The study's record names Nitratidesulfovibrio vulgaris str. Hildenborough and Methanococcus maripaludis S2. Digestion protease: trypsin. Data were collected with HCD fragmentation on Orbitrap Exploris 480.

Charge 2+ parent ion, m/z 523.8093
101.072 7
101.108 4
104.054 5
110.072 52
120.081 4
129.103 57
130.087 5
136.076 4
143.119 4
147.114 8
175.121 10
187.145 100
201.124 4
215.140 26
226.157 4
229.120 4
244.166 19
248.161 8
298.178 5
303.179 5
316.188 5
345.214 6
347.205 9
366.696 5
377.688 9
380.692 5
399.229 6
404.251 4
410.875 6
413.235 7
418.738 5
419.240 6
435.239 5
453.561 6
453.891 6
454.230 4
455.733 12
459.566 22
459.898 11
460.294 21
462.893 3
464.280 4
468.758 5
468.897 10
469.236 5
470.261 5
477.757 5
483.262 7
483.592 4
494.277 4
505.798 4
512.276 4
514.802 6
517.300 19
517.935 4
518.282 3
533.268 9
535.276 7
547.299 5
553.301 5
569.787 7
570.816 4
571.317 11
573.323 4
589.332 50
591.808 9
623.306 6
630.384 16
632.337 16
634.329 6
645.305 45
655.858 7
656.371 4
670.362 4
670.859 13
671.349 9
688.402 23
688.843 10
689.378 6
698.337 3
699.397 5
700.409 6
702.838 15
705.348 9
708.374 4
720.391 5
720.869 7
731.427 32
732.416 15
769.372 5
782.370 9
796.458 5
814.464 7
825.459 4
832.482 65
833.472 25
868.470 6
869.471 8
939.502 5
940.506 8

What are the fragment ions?
y1 +K at 147.114; y2 +P at 244.166; y3 +T at 345.214; y5 +TA at 517.300; y6 +I at 630.384; y7 +T at 731.427; y8 +T at 832.482; b2 +TL at 215.140; b3 +T at 316.188; y1-H2O at 129.103; y1-NH3 at 130.087; y2-H2O at 226.157; y8-H2O at 814.464; y9-H2O++ at 464.280; b3-H2O at 298.178; b4-H2O at 399.229; a2 at 187.145; p-H2O++ at 514.802; Imm-K at 101.108

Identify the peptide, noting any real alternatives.
TLTTITATPK
P(correct): 99%
Probably mixed in: MRELDHKLDEHVELATR [z=4] - y1 at 175.121; y3 at 347.205; y5 at 589.332; b5 at 645.305; y6 at 688.402; b6 at 782.370; y7 at 825.459